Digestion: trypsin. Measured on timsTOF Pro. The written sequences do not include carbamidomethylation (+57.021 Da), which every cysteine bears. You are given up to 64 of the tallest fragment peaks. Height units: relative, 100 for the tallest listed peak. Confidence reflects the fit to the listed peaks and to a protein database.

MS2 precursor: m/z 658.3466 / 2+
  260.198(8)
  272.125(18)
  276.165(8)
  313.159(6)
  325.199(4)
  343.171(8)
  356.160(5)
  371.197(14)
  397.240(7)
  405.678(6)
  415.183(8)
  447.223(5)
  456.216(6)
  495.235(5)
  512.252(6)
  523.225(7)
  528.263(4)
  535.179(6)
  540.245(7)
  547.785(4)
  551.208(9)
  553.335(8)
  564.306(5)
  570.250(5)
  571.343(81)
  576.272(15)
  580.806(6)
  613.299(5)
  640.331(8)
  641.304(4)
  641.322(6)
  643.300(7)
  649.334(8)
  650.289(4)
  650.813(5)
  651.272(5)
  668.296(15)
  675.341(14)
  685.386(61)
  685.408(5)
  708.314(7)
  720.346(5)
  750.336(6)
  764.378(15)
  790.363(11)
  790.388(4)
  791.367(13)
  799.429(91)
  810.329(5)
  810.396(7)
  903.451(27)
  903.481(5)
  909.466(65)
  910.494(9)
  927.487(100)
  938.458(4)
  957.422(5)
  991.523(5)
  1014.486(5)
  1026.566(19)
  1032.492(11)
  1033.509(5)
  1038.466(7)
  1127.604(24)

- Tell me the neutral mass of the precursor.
  Neutral mass: 1314.679 Da; formula: (m/z − 1.00728) × 2.

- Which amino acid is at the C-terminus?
  Residue: lysine (K).

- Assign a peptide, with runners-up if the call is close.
  TSTVQNNPDVLK 99%

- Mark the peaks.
  y2	260.198
b3-H2O	272.125
int. VQNN	456.216
y5-H2O	553.335
y10++	564.306
y5	571.343
precursor-H2O++	649.334
y6	685.386
y7	799.429
y8	927.487
b9	957.422
y10	1127.604

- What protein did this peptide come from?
  Amine oxidase (A0A8C9XMT1, Sander lucioperca), residues 172 to 183; number of other genes with the same peptide: 5.

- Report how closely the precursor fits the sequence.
  The theoretical value, m/z 658.3462, yields a relative error of +0.5 ppm.

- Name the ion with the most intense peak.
  m/z 927.487 represents y8, namely the last 8 residues (QNNPDVLK), charge 1+.

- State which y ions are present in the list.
  y2, y5, y6, y7, y8 and y10.